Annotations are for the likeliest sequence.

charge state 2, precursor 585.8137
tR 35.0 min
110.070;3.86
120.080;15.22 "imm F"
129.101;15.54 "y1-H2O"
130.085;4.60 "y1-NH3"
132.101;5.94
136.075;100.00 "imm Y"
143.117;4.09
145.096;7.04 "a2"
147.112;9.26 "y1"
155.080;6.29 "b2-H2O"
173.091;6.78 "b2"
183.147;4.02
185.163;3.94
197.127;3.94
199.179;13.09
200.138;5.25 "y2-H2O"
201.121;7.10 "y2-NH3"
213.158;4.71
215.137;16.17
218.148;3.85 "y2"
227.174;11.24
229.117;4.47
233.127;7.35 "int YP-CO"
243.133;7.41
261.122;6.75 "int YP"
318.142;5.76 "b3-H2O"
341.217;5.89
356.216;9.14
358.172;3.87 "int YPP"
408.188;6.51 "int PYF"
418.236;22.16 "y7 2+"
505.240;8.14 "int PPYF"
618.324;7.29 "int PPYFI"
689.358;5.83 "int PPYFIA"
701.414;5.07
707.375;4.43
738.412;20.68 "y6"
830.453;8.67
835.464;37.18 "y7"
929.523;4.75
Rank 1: ATYPPYFIAK [99%]
Calculated mass: 1169.6121 Da | Matched intensity: 72% | Observed mass: 1169.613 Da | Stretches of unproven order: A1-T2, P5-I8

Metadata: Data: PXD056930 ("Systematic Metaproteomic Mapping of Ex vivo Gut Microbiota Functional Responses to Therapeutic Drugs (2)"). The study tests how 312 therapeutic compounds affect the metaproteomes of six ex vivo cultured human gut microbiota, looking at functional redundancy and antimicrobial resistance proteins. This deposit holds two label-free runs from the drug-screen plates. Recorded for this sample: organism: human gut metagenome; material: feces (ex vivo cultured gut microbiota). Cleavage enzyme: trypsin. The mass spectrometer used was Orbitrap Exploris 480, with HCD as the fragmentation method.